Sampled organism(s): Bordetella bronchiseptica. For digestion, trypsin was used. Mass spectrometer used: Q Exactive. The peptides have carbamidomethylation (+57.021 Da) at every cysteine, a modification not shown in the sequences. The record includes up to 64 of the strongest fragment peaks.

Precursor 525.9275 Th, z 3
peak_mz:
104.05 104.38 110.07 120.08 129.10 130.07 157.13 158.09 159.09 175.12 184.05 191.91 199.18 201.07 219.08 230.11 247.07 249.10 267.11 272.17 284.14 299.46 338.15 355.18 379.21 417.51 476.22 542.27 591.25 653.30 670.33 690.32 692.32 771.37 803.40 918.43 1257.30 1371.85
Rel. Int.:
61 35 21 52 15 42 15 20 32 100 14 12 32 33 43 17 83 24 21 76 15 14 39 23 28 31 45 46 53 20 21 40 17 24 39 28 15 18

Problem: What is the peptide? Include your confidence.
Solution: {"EHAPWALTQYGFR": "99%"}

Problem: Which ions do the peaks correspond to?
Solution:
175.12	y1
379.21	y3
542.27	y4
670.33	y5
771.37	y6
267.11	b2
338.15	b3
692.32	b6
158.09	y1-NH3
653.30	y5-NH3
249.10	b2-H2O
355.18	int(APW)
110.07	H immonium
120.08	F immonium
159.09	W immonium
Another precursor seems to contribute: MDLVDWDR/2 at m/z 525.24, with b2 247.07, y3 476.22, y4 591.25, y5 690.32, y6 803.40, y7 918.43